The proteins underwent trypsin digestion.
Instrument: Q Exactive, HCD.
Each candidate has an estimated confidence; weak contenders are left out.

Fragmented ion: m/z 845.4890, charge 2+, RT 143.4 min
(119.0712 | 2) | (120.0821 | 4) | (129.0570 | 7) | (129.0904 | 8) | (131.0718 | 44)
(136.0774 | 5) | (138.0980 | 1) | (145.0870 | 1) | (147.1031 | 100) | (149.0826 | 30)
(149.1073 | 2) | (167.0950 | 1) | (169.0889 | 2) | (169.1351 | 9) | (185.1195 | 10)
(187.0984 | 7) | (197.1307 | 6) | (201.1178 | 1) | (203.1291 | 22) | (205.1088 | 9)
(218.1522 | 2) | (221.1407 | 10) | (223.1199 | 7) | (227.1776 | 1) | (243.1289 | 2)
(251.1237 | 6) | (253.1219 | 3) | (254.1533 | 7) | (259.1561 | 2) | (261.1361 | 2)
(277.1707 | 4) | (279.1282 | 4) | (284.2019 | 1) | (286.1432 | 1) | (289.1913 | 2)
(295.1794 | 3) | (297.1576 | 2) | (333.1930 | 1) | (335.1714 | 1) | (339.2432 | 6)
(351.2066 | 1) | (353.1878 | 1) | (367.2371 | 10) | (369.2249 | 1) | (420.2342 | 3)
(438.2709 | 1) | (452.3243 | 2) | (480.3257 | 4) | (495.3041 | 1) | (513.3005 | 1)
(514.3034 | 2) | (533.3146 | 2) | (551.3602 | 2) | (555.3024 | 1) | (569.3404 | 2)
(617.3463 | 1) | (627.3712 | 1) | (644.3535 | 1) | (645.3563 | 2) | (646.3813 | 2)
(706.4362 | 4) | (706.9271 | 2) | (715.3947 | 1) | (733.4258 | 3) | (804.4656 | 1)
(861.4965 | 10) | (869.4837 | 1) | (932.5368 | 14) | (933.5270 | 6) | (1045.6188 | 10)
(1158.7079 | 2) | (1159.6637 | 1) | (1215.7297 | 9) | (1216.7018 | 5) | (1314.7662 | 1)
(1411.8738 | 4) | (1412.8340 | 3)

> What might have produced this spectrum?
FMPVGLIAGASLLMAAK, probability 99%

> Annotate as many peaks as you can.
218.1522: y2, 289.1913: y3, 420.2342: y4, 533.3146: y5, 733.4258: y7, 804.4656: y8, 861.4965: y9, 932.5368: y10, 1045.6188: y11, 1158.7079: y12, 1215.7297: y13, 1411.8738: y15, 706.4362: y15^2+, 645.3563: b6, 514.3034: y11-H2O^2+, 251.1237: a2, 120.0821: imm F